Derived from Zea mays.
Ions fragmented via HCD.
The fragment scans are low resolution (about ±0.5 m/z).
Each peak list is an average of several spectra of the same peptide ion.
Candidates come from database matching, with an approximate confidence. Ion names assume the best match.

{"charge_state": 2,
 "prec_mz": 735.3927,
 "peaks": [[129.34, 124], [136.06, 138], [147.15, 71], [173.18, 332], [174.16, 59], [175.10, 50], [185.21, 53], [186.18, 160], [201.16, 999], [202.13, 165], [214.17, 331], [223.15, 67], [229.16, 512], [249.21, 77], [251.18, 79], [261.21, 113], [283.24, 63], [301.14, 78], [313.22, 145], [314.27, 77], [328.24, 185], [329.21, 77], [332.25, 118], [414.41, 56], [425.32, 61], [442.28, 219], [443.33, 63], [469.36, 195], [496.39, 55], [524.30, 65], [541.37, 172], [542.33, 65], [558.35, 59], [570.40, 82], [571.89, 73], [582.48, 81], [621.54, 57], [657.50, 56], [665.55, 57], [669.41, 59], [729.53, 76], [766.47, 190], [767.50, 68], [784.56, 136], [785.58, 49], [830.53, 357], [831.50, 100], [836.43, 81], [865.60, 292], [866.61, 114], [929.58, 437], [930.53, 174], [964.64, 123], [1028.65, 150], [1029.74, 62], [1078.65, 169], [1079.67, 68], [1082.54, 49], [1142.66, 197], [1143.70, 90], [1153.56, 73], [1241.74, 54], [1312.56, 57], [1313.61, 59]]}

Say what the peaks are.
147.15 y1
261.21 y2
332.25 y3
469.36 y4
582.48 y5
729.53 y6
830.53 y7
929.58 y8
1028.65 y9
1142.66 y10
571.89 y10 2+
1241.74 y11
621.54 y11 2+
229.16 b2
328.24 b3
442.28 b4
541.37 b5
425.32 b4-NH3
524.30 b5-NH3
201.16 a2
414.41 a4
443.33 b4 iso1
542.33 b5 iso1
831.50 y7 iso1
930.53 y8 iso1
1029.74 y9 iso1
1143.70 y10 iso1

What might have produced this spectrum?
DIVNVVTM(ox)LHANK
Posterior probability: 99%